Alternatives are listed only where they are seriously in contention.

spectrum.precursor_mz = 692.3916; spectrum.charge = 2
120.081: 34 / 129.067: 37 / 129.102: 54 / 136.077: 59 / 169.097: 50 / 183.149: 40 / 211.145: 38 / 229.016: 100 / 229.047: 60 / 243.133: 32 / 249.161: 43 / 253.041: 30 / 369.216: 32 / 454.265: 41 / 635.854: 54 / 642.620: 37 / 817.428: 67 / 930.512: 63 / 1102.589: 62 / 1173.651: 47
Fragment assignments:
817.43 y7
930.51 y8 +L
1102.59 y10 +AT
1173.65 y11 +A
635.85 y12^2 +P
211.15 b2 +LP
454.27 b5 +AAT
129.10 y1-H2O
183.15 a2
169.10 int. PA
243.13 int. LE
Possible identities: {"LPAATLALEEDLK": "highly likely, 90%"}
Mods: none
Calculated monoisotopic mass: 1382.7657 Da
Cleavages seen: 5 of 12
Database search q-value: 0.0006
Organism: Homo sapiens
Neutral mass: 1382.769 Da
Order taken from the database: A4-T5, A7-K13

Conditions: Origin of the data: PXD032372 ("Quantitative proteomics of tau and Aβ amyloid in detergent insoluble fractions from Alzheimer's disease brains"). Biological source: Homo sapiens. Sample details: material: frontal cortex; clinical group: Alzheimer's disease. The digestion used trypsin. Which instrument and fragmentation? Orbitrap Eclipse and HCD.